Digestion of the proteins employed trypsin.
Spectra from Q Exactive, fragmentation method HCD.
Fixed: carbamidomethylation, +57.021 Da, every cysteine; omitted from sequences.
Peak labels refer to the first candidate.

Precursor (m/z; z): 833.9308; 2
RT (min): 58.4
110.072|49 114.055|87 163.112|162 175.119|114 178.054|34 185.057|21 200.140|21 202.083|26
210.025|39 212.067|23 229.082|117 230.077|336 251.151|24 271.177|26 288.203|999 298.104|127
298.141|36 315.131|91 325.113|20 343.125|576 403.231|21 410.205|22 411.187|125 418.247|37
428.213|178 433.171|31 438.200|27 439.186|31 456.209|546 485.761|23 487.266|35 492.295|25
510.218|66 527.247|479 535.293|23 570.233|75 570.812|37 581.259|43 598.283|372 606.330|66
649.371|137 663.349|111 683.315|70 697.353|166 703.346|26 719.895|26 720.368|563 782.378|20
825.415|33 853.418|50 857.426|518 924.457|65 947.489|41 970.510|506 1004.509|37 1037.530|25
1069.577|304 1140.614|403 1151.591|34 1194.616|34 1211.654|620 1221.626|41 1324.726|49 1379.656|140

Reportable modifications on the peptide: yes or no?
Yep: acetylation on the N-terminus.

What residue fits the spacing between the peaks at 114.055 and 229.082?
The residue matching the gap of 115.027 is aspartate (D), residue mass 115.027.

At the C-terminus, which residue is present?
Arginine [R].

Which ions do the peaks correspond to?
y1 at 175.12, y2 at 288.20, y3 at 403.23, y5 at 663.35, y6 at 720.37, y7 at 857.43, y8 at 970.51, y8^2 at 485.76, y9 at 1069.58, y9^2 at 535.29, y10 at 1140.61, y10^2 at 570.81, y11 at 1211.65, y11^2 at 606.33, y12 at 1324.73, y13^2 at 719.90, b1 at 114.06, b2 at 229.08, b3 at 343.13, b4 at 456.21, b5 at 527.25, b6 at 598.28, b7 at 697.35, b9 at 947.49, b10 at 1004.51, b13 at 1379.66, y2-17 at 271.18, y6-17 at 703.35, b3-18 at 325.11, b4-18 at 438.20, b4-17 at 439.19, b5-17 at 510.22, b6-17 at 581.26, a3 at 315.13, a4 at 428.21, prec-17^2 at 825.42, internal DN-28 at 202.08, internal DN at 230.08, internal LH at 251.15, internal GPYD at 433.17, immonium H at 110.07

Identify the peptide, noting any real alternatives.
* (ac)-ADNIAAVLHGPYDIR (confidence 0.99)

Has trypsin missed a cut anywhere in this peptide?
Missed sites: 0.